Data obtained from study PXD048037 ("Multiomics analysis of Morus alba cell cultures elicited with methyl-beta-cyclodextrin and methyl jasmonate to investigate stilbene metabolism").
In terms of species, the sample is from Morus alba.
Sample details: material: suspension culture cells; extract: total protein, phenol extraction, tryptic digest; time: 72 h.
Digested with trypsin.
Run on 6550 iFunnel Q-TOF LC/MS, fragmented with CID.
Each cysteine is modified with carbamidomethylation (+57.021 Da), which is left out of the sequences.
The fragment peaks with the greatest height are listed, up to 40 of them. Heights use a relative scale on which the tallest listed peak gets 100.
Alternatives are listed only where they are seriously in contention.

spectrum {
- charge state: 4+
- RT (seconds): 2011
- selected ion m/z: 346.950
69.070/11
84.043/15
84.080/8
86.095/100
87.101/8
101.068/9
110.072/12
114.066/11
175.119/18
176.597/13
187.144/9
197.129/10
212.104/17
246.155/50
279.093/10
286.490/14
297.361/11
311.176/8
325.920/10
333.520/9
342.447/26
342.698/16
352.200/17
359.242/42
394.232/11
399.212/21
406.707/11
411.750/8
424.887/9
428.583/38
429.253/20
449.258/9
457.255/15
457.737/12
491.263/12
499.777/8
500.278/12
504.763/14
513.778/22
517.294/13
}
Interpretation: TLHPNVHGGILAR
Est. probability: 99%
Chemical formula: C61H101N21O16
Theoretical neutral mass: 1383.7735 Da
Share of listed intensity explained: 61%
Bonds covered: 7 of 12
Source protein: Bifunctional purine biosynthesis protein PurH (L484_015524, W9RJE8)
Location: 126-138
Neutral mass: 1383.771 Da
Residues whose order the peaks leave open: L2-H3, V6-I10
Interpreted peaks:
y1: 175.119
y2: 246.155
y3: 359.242
y8^2: 411.750
y10^2: 517.294
y12^3: 428.583
b3: 352.200
b4: 449.258
b10^2: 513.778
b2-H2O: 197.129
b10-H2O^2: 504.763
a2: 187.144
precursor-H2O^4: 342.447
precursor-NH3^4: 342.698
int. PN: 212.104
imm L/I: 86.095
imm H: 110.072